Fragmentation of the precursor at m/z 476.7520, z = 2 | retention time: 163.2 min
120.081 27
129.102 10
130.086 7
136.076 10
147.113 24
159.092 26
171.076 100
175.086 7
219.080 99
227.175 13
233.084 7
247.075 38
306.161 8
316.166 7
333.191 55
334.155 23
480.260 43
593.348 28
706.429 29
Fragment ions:
m/z 147.113: y1+
m/z 333.191: y2+
m/z 480.260: y3+
m/z 593.348: y4+
m/z 706.429: y5+
m/z 247.075: b2+
m/z 129.102: y1-H2O+
m/z 130.086: y1-NH3+
m/z 316.166: y2-NH3+
m/z 219.080: a2+
m/z 227.175: int LI
m/z 306.161: int FW-CO
m/z 334.155: int FW
m/z 120.081: imm. F
m/z 159.092: imm. W
Candidates, best first:
1. DMLIFWK | 70%
2. DMLLFWK | 25%
I/L variants: identical fragment masses.
Precursor neutral mass: 951.489 Da

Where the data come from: Digest: trypsin. Run on Q Exactive.